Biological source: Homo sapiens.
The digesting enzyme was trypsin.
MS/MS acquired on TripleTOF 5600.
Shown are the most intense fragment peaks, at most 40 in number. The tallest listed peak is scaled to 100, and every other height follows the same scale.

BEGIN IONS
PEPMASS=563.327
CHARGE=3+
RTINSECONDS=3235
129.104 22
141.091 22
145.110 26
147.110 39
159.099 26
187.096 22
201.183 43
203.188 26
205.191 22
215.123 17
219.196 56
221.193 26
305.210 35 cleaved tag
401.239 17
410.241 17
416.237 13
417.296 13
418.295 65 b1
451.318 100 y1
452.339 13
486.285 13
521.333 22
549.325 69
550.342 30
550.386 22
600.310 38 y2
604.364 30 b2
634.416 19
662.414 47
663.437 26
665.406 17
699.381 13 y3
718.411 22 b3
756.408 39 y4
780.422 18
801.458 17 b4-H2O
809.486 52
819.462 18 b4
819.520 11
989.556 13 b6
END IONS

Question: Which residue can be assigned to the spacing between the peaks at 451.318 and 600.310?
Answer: The spacing comes out at 148.992. That corresponds to cysteine (C) with methylthio (MMTS) blocking, residue mass 148.997.

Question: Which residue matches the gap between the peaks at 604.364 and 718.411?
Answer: The spacing of 114.047 matches asparagine (N), whose residue mass is 114.043.

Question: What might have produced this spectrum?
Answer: {"[+304.2054]-LWNTLGVC[+45.9877]K[+304.2054]": "90%"}

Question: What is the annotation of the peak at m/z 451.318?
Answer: The peak at m/z 451.318 belongs to y1, i.e. the last residue (K), charge 1+.

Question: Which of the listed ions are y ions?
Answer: y1, y2, y3 and y4.

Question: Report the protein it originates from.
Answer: Small ribosomal subunit protein RACK1 (RACK1, P63244), residues 131 to 139.